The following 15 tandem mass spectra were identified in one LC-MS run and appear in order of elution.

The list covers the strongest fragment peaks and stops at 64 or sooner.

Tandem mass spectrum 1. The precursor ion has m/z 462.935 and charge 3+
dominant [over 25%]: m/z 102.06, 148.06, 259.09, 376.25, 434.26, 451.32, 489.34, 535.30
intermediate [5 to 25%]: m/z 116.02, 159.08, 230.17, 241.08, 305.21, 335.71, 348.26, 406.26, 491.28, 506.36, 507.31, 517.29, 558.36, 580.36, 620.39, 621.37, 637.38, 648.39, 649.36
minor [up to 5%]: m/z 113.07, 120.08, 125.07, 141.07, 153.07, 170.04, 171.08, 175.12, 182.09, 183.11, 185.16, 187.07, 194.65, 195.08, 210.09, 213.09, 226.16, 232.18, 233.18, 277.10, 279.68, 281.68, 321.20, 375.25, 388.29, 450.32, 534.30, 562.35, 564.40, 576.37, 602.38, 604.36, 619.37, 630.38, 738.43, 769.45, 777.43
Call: [TMTpro]-ALC[Carbamidomethyl]TGEK[TMTpro] [0.95]
Matched intensity: 43%
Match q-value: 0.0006
Measured neutral mass: 1385.783 Da
Assignments: 451.32 (y(1)); 226.16 (y(1)++); 580.36 (y(2)); 637.38 (y(3)); 738.43 (y(4)); 376.25 (b(1)); 489.34 (b(2)); 649.36 (b(3)); 562.35 (y(2)-H2O); 281.68 (y(2)-H2O++); 619.37 (y(3)-H2O); 348.26 (a(1)); 621.37 (a(3)); 102.06 (immonium E); 305.21 (whole tag)

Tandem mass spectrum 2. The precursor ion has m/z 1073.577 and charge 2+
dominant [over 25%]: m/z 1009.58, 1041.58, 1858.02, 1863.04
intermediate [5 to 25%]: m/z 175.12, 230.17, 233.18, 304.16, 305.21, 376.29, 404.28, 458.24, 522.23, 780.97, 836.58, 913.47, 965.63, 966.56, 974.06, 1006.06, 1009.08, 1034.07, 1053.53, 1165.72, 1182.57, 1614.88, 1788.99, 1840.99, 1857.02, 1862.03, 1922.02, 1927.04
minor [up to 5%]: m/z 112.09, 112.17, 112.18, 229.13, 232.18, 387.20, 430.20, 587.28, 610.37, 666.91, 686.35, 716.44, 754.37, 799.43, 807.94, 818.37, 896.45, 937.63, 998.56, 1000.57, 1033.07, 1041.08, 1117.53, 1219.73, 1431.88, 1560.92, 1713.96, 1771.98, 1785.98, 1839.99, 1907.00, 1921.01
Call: [TMTpro]-VK[TMTpro]EGM[Oxidation]NIVEAM[Oxidation]ER [0.90]
Matched intensity: 30%
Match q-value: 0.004
Measured neutral mass: 2145.139 Da
Assignments: 175.12 (y(1)); 304.16 (y(2)); 522.23 (y(4)); 404.28 (b(1)); 836.58 (b(2)); 965.63 (b(3)); 387.20 (y(3)-CH4SO); 458.24 (y(4)-CH4SO); 587.28 (y(5)-CH4SO); 686.35 (y(6)-CH4SO); 799.43 (y(7)-CH4SO); 913.47 (y(8)-CH4SO); 1117.53 (y(10)-CH4SO); 1219.73 (b(6)-CH4SO); 1431.88 (b(8)-CH4SO); 1560.92 (b(9)-CH4SO); 376.29 (a(1)); 937.63 (a(3)); 1041.58 (precursor-CH4SO++); 112.09 (immonium R-NH3); 305.21 (whole tag)

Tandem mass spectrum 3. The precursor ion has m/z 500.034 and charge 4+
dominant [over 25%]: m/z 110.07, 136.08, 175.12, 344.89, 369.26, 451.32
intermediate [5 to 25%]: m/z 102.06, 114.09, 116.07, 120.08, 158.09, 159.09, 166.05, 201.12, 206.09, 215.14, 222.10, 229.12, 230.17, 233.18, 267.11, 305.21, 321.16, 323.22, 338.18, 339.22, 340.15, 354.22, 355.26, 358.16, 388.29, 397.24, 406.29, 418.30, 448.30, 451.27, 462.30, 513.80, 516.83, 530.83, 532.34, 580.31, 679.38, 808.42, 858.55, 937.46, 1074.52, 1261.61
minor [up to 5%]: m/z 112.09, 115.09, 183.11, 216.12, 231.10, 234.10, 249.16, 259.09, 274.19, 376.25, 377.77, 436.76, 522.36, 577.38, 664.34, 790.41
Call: [TMTpro]-K[TMTpro]WHEEVEIYR [0.99]
Matched intensity: 61%
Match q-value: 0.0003
Measured neutral mass: 1996.107 Da
Assignments: 175.12 (y(1)); 338.18 (y(2)); 451.27 (y(3)); 580.31 (y(4)); 679.38 (y(5)); 808.42 (y(6)); 937.46 (y(7)); 1074.52 (y(8)); 369.26 (b(1)++); 462.30 (b(2)++); 530.83 (b(3)++); 354.22 (b(3)+++); 397.24 (b(4)+++); 158.09 (y(1)-NH3); 321.16 (y(2)-NH3); 790.41 (y(6)-H2O); 201.12 (internal EV-CO); 229.12 (internal EV); 231.10 (internal EE-CO); 259.09 (internal EE); 267.11 (internal HE); 340.15 (internal EEV-H2O); 358.16 (internal EEV); 102.06 (immonium E); 110.07 (immonium H); 112.09 (immonium R-NH3); 136.08 (immonium Y); 159.09 (immonium W); 305.21 (whole tag)

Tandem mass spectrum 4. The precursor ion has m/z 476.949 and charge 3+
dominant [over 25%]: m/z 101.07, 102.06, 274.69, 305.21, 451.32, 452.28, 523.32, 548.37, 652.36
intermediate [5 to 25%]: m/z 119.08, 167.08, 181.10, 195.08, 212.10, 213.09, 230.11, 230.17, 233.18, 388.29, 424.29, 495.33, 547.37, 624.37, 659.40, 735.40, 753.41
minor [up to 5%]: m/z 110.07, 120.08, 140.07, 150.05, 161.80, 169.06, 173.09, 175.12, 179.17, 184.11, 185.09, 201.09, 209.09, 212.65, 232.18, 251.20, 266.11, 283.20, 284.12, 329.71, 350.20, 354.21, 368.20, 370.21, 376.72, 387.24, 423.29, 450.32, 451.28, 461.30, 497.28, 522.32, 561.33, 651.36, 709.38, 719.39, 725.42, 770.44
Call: [TMTpro]-FAETQPK[TMTpro] [0.99]
Matched intensity: 79%
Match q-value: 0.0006
Measured neutral mass: 1427.825 Da
Assignments: 451.32 (y(1)); 548.37 (y(2)); 274.69 (y(2)++); 452.28 (b(1)); 523.32 (b(2)); 652.36 (b(3)); 753.41 (b(4)); 659.40 (y(3)-NH3); 735.40 (b(4)-H2O); 424.29 (a(1)); 495.33 (a(2)); 624.37 (a(3)); 725.42 (a(4)); 173.09 (internal AE-CO); 201.09 (internal AE); 212.10 (internal TQ-H2O); 230.11 (internal TQ); 101.07 (immonium Q); 102.06 (immonium E); 120.08 (immonium F); 305.21 (whole tag)

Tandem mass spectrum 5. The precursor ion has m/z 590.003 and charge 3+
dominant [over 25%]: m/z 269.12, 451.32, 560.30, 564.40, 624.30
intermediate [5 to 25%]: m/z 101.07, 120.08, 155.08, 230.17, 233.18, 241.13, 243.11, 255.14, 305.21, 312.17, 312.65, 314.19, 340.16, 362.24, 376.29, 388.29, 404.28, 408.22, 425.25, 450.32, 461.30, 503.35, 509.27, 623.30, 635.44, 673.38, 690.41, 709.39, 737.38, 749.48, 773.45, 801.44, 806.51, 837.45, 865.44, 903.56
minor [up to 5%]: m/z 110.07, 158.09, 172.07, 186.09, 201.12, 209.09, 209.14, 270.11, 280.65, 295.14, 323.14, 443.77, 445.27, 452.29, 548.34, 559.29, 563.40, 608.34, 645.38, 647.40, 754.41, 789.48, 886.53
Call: [TMTpro]-GM[Oxidation]DLQPGNALK[TMTpro] [0.99]
Matched intensity: 75%
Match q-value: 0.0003
Measured neutral mass: 1766.987 Da
Assignments: 451.32 (y(1)); 564.40 (y(2)); 635.44 (y(3)); 749.48 (y(4)); 806.51 (y(5)); 903.56 (y(6)); 362.24 (b(1)); 509.27 (b(2)); 624.30 (b(3)); 737.38 (b(4)); 865.44 (b(5)); 789.48 (y(5)-NH3); 886.53 (y(6)-NH3); 443.77 (y(6)-NH3++); 445.27 (b(2)-CH4SO); 560.30 (b(3)-CH4SO); 673.38 (b(4)-CH4SO); 801.44 (b(5)-CH4SO); 709.39 (a(4)); 837.45 (a(5)); 155.08 (internal PG); 158.09 (internal NA-CO); 172.07 (internal GN); 186.09 (internal NA); 243.11 (internal GNA); 269.12 (internal PGN); 340.16 (internal PGNA); 101.07 (immonium Q); 305.21 (whole tag)

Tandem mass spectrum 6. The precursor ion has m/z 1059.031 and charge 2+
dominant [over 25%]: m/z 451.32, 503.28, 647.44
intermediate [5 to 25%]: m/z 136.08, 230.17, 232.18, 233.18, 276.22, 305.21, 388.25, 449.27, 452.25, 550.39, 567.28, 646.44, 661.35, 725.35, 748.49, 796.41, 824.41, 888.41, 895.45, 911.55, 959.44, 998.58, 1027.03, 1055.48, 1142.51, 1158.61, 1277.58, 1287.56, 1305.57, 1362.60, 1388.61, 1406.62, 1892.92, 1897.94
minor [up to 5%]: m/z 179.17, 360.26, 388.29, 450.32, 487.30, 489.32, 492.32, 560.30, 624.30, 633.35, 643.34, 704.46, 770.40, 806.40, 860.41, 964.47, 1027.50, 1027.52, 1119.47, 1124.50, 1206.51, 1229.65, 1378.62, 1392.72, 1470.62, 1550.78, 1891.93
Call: [TMTpro]-M[Oxidation]DGTYAC[Carbamidomethyl]SYTPVK[TMTpro] [0.99]
Matched intensity: 71%
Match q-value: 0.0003
Measured neutral mass: 2116.047 Da
Assignments: 451.32 (y(1)); 550.39 (y(2)); 647.44 (y(3)); 748.49 (y(4)); 911.55 (y(5)); 998.58 (y(6)); 1158.61 (y(7)); 1229.65 (y(8)); 1392.72 (y(9)); 1550.78 (y(11)); 452.25 (b(1)); 567.28 (b(2)); 624.30 (b(3)); 725.35 (b(4)); 888.41 (b(5)); 959.44 (b(6)); 1119.47 (b(7)); 1206.51 (b(8)); 1470.62 (b(10)); 824.41 (y(12)-H2O++); 503.28 (b(2)-CH4SO); 560.30 (b(3)-CH4SO); 661.35 (b(4)-CH4SO); 895.45 (b(6)-CH4SO); 1055.48 (b(7)-CH4SO); 1142.51 (b(8)-CH4SO); 1305.57 (b(9)-CH4SO); 1406.62 (b(10)-CH4SO); 860.41 (a(5)); 1027.03 (precursor-CH4SO++); 136.08 (immonium Y); 305.21 (whole tag)

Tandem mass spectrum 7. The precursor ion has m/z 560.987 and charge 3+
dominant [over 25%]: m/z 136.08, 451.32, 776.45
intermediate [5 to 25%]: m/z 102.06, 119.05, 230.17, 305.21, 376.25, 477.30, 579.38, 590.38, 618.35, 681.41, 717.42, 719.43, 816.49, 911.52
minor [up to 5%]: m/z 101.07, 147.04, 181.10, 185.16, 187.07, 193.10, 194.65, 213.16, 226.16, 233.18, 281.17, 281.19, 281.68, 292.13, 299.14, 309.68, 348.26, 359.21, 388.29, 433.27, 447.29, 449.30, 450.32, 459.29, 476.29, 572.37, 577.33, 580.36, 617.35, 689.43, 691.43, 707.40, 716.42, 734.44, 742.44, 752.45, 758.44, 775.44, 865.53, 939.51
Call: [TMTpro]-ATIEGYYQK[TMTpro] [0.99]
Matched intensity: 69%
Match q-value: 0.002
Measured neutral mass: 1679.939 Da
Assignments: 451.32 (y(1)); 226.16 (y(1)++); 579.38 (y(2)); 742.44 (y(3)); 376.25 (b(1)); 477.30 (b(2)); 590.38 (b(3)); 719.43 (b(4)); 776.45 (b(5)); 939.51 (b(6)); 281.68 (y(2)-NH3++); 459.29 (b(2)-H2O); 572.37 (b(3)-H2O); 758.44 (b(5)-H2O); 348.26 (a(1)); 449.30 (a(2)); 691.43 (a(4)); 911.52 (a(6)); 187.07 (internal EG); 292.13 (internal YQ); 101.07 (immonium Q); 102.06 (immonium E); 136.08 (immonium Y); 305.21 (whole tag)
Likely interfering peptide: [TMTpro]-AANGVVLATEK[TMTpro], charge 3, m/z 561.01; its peaks: 447.29 (b(2)); 580.36 (y(2)); 618.35 (b(4)); 681.41 (y(3)); 717.42 (b(5)); 752.45 (y(4)); 816.49 (b(6)); 865.53 (y(5))

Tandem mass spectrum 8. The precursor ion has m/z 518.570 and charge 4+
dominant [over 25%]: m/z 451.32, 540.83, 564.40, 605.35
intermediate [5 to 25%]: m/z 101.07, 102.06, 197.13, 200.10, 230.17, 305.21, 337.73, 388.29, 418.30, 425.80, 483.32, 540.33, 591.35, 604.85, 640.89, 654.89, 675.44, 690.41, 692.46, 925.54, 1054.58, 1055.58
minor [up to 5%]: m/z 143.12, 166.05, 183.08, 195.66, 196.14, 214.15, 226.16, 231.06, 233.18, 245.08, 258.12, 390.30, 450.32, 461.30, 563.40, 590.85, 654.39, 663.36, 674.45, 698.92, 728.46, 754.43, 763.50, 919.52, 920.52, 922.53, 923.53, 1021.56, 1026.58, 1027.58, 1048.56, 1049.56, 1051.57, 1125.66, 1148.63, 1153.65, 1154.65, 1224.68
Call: [TMTpro]-LK[TMTpro]DDEVAQLK[TMTpro] [0.99]
Matched intensity: 71%
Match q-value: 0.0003
Measured neutral mass: 2070.251 Da
Assignments: 451.32 (y(1)); 226.16 (y(1)++); 564.40 (y(2)); 692.46 (y(3)); 763.50 (y(4)); 418.30 (b(1)); 425.80 (b(2)++); 483.32 (b(3)++); 540.83 (b(4)++); 605.35 (b(5)++); 654.89 (b(6)++); 690.41 (b(7)++); 754.43 (b(8)++); 674.45 (y(3)-H2O); 675.44 (y(3)-NH3); 390.30 (a(1)); 200.10 (internal AQ); 231.06 (internal DD); 245.08 (internal DE); 663.36 (internal K[TMTpro]DD); 101.07 (immonium Q); 102.06 (immonium E); 305.21 (whole tag)

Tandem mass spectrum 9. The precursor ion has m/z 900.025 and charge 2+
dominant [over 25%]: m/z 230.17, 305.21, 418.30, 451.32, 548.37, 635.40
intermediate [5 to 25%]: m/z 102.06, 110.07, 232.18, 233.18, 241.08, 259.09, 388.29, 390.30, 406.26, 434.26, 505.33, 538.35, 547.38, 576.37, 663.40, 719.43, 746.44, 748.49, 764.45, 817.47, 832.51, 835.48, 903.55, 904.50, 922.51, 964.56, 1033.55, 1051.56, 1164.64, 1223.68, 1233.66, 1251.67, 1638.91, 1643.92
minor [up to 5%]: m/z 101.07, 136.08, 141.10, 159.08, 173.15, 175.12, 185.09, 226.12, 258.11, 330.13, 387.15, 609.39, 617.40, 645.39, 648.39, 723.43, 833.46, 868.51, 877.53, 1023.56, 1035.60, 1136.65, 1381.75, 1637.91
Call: [TMTpro]-LSASTASELSPK[TMTpro] [0.99]
Matched intensity: 73%
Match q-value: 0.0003
Measured neutral mass: 1798.035 Da
Assignments: 451.32 (y(1)); 548.37 (y(2)); 635.40 (y(3)); 748.49 (y(4)); 877.53 (y(5)); 964.56 (y(6)); 1035.60 (y(7)); 1136.65 (y(8)); 1223.68 (y(9)); 1381.75 (y(11)); 418.30 (b(1)); 505.33 (b(2)); 576.37 (b(3)); 663.40 (b(4)); 764.45 (b(5)); 835.48 (b(6)); 922.51 (b(7)); 1051.56 (b(8)); 1164.64 (b(9)); 1251.67 (b(10)); 617.40 (y(3)-H2O); 645.39 (b(4)-H2O); 746.44 (b(5)-H2O); 817.47 (b(6)-H2O); 904.50 (b(7)-H2O); 1033.55 (b(8)-H2O); 1233.66 (b(10)-H2O); 390.30 (a(1)); 1023.56 (a(8)); 159.08 (internal SA); 185.09 (internal SP); 102.06 (immonium E); 305.21 (whole tag)

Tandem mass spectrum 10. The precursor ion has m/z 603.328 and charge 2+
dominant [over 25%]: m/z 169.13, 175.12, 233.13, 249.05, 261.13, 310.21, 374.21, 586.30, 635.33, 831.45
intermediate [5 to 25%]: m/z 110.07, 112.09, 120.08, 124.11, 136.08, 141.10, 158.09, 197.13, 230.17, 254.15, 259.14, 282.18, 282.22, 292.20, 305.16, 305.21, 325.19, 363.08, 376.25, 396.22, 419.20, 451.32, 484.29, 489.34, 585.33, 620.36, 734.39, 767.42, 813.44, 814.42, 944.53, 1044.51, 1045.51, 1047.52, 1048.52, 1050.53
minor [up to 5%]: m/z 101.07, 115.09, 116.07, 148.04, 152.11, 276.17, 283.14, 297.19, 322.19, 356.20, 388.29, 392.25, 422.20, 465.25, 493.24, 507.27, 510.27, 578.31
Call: [TMTpro]-SLDFYTR [0.98]
Matched intensity: 21%
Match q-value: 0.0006
Measured neutral mass: 1204.641 Da
Assignments: 175.12 (y(1)); 276.17 (y(2)); 586.30 (y(4)); 392.25 (b(1)); 620.36 (b(3)); 767.42 (b(4)); 158.09 (y(1)-NH3); 259.14 (y(2)-NH3); 422.20 (y(3)-NH3); 112.09 (immonium R-NH3); 120.08 (immonium F); 136.08 (immonium Y); 305.21 (whole tag)

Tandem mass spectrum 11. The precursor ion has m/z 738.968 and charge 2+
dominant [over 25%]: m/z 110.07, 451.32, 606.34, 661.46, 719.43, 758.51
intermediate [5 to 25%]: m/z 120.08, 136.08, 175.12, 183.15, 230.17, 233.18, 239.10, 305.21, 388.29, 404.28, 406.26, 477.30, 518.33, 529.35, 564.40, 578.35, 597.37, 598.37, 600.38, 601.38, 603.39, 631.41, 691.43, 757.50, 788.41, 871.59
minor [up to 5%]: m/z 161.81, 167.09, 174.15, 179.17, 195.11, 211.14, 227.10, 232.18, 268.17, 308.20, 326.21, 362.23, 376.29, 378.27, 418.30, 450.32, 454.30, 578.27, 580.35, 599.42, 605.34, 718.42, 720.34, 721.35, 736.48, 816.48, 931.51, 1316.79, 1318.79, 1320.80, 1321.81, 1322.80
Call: [TMTpro]-TAELPPLK[TMTpro] [0.99]
Matched intensity: 61%
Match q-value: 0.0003
Measured neutral mass: 1475.921 Da
Assignments: 451.32 (y(1)); 564.40 (y(2)); 661.46 (y(3)); 758.51 (y(4)); 871.59 (y(5)); 406.26 (b(1)); 477.30 (b(2)); 606.34 (b(3)); 719.43 (b(4)); 816.48 (b(5)); 378.27 (a(1)); 578.35 (a(3)); 691.43 (a(4)); 183.15 (internal LP-CO); 195.11 (internal PP); 211.14 (internal LP); 308.20 (internal LPP); 305.21 (whole tag)

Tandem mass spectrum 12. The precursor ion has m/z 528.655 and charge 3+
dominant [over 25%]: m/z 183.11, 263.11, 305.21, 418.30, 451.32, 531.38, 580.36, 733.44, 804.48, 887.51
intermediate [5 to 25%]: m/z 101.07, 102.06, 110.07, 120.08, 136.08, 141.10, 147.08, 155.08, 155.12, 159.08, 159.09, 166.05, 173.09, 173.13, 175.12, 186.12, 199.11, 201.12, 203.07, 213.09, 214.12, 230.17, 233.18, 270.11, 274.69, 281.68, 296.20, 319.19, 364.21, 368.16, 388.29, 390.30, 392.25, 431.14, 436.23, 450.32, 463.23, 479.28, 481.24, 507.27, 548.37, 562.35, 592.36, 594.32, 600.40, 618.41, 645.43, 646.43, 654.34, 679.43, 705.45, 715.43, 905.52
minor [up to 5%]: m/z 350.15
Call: [TMTpro]-LLSDATVEK[TMTpro] [0.99]
Matched intensity: 60%
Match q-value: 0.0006
Measured neutral mass: 1582.943 Da
Assignments: 451.32 (y(1)); 580.36 (y(2)); 679.43 (y(3)); 418.30 (b(1)); 531.38 (b(2)); 618.41 (b(3)); 733.44 (b(4)); 804.48 (b(5)); 905.52 (b(6)); 562.35 (y(2)-H2O); 281.68 (y(2)-H2O++); 600.40 (b(3)-H2O); 715.43 (b(4)-H2O); 887.51 (b(6)-H2O); 390.30 (a(1)); 705.45 (a(4)); 155.08 (internal AT-H2O); 173.09 (internal AT); 173.13 (internal LS-CO); 183.11 (internal LS-H2O); 201.12 (internal LS); 203.07 (internal SD); 102.06 (immonium E); 305.21 (whole tag)

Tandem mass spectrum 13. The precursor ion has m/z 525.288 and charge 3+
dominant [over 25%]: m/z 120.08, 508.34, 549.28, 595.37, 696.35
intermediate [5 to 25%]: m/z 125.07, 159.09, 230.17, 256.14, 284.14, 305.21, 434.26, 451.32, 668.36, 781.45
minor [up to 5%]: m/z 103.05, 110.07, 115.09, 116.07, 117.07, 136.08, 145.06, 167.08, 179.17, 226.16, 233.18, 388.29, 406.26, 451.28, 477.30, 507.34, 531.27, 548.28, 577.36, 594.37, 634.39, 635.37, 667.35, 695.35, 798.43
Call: [TMTpro]-EDFPWSGK[TMTpro] [0.99]
Matched intensity: 87%
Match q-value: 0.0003
Measured neutral mass: 1572.842 Da
Assignments: 451.32 (y(1)); 226.16 (y(1)++); 508.34 (y(2)); 595.37 (y(3)); 781.45 (y(4)); 434.26 (b(1)); 549.28 (b(2)); 696.35 (b(3)); 577.36 (y(3)-H2O); 531.27 (b(2)-H2O); 406.26 (a(1)); 668.36 (a(3)); 117.07 (internal SG-CO); 145.06 (internal SG); 256.14 (internal PW-CO); 284.14 (internal PW); 120.08 (immonium F); 159.09 (immonium W); 305.21 (whole tag)

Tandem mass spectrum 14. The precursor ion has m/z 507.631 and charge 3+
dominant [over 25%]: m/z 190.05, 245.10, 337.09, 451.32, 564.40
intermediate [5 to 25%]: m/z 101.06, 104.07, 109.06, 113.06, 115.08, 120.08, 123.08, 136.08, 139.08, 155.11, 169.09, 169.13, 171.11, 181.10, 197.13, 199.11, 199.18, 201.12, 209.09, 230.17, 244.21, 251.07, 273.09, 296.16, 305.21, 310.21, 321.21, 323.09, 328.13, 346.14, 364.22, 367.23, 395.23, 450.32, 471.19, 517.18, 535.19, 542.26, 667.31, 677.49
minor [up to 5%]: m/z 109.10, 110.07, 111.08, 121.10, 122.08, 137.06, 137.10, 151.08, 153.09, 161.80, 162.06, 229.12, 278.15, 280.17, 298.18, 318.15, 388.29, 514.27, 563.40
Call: [Acetyl]-M[Oxidation]M[Oxidation]PTPVILLK[TMTpro] [0.99]
Matched intensity: 53%
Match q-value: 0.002
Measured neutral mass: 1519.871 Da
Assignments: 451.32 (y(1)); 564.40 (y(2)); 677.49 (y(3)); 190.05 (b(1)); 337.09 (b(2)); 535.19 (b(4)); 273.09 (b(2)-CH4SO); 471.19 (b(4)-CH4SO); 517.18 (b(4)-H2O); 667.31 (b(6)-CH4SO); 162.06 (a(1)); 278.15 (internal PTP-H2O); 280.17 (internal TPV-H2O); 296.16 (internal PTP); 298.18 (internal TPV); 310.21 (internal PVI); 328.13 (internal M[Oxidation]PT-H2O); 346.14 (internal M[Oxidation]PT); 395.23 (internal PTPV); 305.21 (whole tag)

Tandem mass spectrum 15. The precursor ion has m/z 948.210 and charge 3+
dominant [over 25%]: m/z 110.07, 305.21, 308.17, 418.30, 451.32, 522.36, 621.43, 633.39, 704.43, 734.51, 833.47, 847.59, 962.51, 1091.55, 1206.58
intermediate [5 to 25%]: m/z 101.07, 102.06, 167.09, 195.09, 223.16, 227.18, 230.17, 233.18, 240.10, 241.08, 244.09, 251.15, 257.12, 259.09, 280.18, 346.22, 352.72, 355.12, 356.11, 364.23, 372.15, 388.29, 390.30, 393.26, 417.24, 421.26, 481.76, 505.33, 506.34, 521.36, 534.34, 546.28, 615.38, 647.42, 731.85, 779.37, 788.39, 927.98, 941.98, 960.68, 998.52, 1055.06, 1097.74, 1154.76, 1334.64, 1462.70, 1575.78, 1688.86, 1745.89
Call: [TMTpro]-ISQAEEEDQQLLGHLLLVAK[TMTpro] [0.99]
Matched intensity: 84%
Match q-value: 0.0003
Measured neutral mass: 2841.608 Da
Assignments: 451.32 (y(1)); 522.36 (y(2)); 621.43 (y(3)); 734.51 (y(4)); 847.59 (y(5)); 960.68 (y(6)); 1097.74 (y(7)); 1154.76 (y(8)); 418.30 (b(1)); 505.33 (b(2)); 633.39 (b(3)); 704.43 (b(4)); 833.47 (b(5)); 962.51 (b(6)); 1091.55 (b(7)); 1206.58 (b(8)); 1334.64 (b(9)); 1462.70 (b(10)); 1575.78 (b(11)); 1688.86 (b(12)); 1745.89 (b(13)); 941.98 (b(14)++); 998.52 (b(15)++); 1055.06 (b(16)++); 615.38 (b(3)-H2O); 390.30 (a(1)); 167.09 (internal GH-CO); 195.09 (internal GH); 223.16 (internal HL-CO); 227.18 (internal LL); 241.08 (internal EE-H2O); 244.09 (internal DQ); 251.15 (internal HL); 257.12 (internal QQ); 259.09 (internal EE); 308.17 (internal LGH); 364.23 (internal HLL); 372.15 (internal DQQ); 421.26 (internal LLGH); 101.07 (immonium Q); 102.06 (immonium E); 110.07 (immonium H); 305.21 (whole tag)

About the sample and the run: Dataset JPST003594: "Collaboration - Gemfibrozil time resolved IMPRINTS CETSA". Taxon: Homo sapiens. Sample conditions: strain: PC3; fraction: 12. enzyme=trypsin. Instrument and fragmentation method: Q Exactive, HCD.